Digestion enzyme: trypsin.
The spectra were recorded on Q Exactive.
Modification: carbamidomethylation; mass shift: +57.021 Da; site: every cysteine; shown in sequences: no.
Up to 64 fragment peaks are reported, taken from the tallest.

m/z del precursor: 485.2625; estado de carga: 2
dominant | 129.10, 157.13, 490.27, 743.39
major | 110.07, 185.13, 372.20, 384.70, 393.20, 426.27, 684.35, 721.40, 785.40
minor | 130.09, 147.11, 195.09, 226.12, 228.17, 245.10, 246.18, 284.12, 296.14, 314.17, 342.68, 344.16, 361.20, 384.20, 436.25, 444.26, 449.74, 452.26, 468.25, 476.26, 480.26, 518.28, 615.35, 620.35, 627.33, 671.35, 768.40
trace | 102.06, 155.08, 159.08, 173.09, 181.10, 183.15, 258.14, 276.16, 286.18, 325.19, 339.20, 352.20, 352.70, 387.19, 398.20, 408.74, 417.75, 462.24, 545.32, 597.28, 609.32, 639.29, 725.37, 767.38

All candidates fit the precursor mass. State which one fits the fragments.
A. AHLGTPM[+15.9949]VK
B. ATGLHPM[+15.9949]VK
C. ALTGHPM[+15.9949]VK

C, i.e. ALTGHPM[+15.9949]VK. The matched b and y ions number 5 for A, 8 for B and 13 for C.

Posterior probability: 0.99
Matched peaks: 110.07 imm. H, 129.10 y1-H2O, 130.09 y1-NH3, 147.11 y1, 157.13 a2, 159.08 int TG, 185.13 b2, 195.09 int GH, 228.17 y2-H2O, 245.10 int PM[+15.9949], 246.18 y2, 286.18 b3, 296.14 int TGH, 314.17 y5 2+, 325.19 b4-H2O, 342.68 y6 2+, 344.16 int PM[+15.9949]V, 361.20 y7-CH4SO 2+, 384.20 y7-H2O 2+, 393.20 y7 2+, 417.75 y8-CH4SO 2+, 426.27 y4-CH4SO, 449.74 y8 2+, 452.26 a5, 462.24 b5-H2O, 476.26 prec-H2O 2+, 480.26 b5, 490.27 y4, 620.35 y6-CH4SO, 627.33 y5, 684.35 y6, 721.40 y7-CH4SO, 767.38 y7-H2O, 785.40 y7